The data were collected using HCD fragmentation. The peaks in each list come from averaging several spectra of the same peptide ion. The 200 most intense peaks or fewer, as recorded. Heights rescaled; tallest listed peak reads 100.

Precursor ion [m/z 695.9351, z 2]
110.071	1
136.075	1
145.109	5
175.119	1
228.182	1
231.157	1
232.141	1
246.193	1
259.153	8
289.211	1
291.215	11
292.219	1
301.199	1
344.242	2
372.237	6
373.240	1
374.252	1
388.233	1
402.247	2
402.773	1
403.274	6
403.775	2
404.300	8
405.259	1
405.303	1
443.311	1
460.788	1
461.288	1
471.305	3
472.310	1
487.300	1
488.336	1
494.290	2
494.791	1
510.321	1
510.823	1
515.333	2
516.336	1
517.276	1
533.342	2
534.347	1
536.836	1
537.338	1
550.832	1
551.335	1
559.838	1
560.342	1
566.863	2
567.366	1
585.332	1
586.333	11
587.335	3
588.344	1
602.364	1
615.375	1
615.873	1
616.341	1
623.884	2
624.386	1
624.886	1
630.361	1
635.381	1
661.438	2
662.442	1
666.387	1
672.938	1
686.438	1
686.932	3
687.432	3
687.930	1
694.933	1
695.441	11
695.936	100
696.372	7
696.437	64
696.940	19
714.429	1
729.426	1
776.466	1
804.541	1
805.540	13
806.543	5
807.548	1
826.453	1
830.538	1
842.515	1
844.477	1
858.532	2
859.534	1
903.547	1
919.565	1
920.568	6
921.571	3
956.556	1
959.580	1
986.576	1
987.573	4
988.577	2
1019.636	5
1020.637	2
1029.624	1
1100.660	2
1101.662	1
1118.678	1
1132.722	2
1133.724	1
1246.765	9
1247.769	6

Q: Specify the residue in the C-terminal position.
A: Residue: lysine (K).

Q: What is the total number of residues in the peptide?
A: Its length is 8 residues.

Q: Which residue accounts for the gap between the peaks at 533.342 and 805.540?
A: It works out to 272.198, which fits lysine (K) with an iTRAQ 4-plex tag (residue mass 272.197).

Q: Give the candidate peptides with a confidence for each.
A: [iTRAQ4plex]-NIVDK[iTRAQ4plex]EIK[iTRAQ4plex], 99%

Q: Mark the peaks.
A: 145.109 (whole tag), 231.157 (a1), 259.153 (b1), 291.215 (y1), 292.219 (y1 13C), 344.242 (a2), 372.237 (b2), 373.240 (b2 13C), 374.252 (internal K[iTRAQ4plex]E-CO), 388.233 (internal DK[iTRAQ4plex]), 402.247 (internal K[iTRAQ4plex]E), 403.274 (y4²⁺), 403.775 (y4²⁺ 13C), 404.300 (y2), 405.303 (y2 13C), 443.311 (a3), 460.788 (y5²⁺), 461.288 (y5²⁺ 13C), 471.305 (b3), 472.310 (b3 13C), 487.300 (internal VDK[iTRAQ4plex]), 494.290 (b6²⁺), 494.791 (b6²⁺ 13C), 510.321 (y6²⁺), 510.823 (y6²⁺ 13C), 515.333 (y3-H2O), 516.336 (y3-H2O 13C), 517.276 (internal DK[iTRAQ4plex]E), 533.342 (y3), 534.347 (y3 13C), 550.832 (b7²⁺), 551.335 (b7²⁺ 13C), 566.863 (y7²⁺), 567.366 (y7²⁺ 13C), 586.333 (b4), 587.335 (b4 13C), 588.344 (b4 13C2), 616.341 (internal VDK[iTRAQ4plex]E), 630.361 (internal DK[iTRAQ4plex]EI), 686.932 (precursor-H2O²⁺), 687.432 (precursor-H2O²⁺ 13C), 687.930 (precursor-H2O²⁺ 13C2), 695.936 (precursor²⁺), 696.437 (precursor²⁺ 13C), 696.940 (precursor²⁺ 13C2), 805.540 (y4), 806.543 (y4 13C), 807.548 (y4 13C2), 830.538 (a5), 858.532 (b5), 859.534 (b5 13C), 903.547 (y5-NH3), 920.568 (y5), 921.571 (y5 13C), 959.580 (a6), 987.573 (b6), 988.577 (b6 13C), 1019.636 (y6), 1020.637 (y6 13C), 1100.660 (b7), 1101.662 (b7 13C), 1132.722 (y7), 1133.724 (y7 13C)

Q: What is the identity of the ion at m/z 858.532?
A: The signal at m/z 858.532 is annotated b5: the first 5 residues (NIVDK), charge 1+.

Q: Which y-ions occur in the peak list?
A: y1, y2, y3, y4, y5, y6 and y7.

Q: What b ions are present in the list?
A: b1, b2, b3, b4, b5, b6 and b7.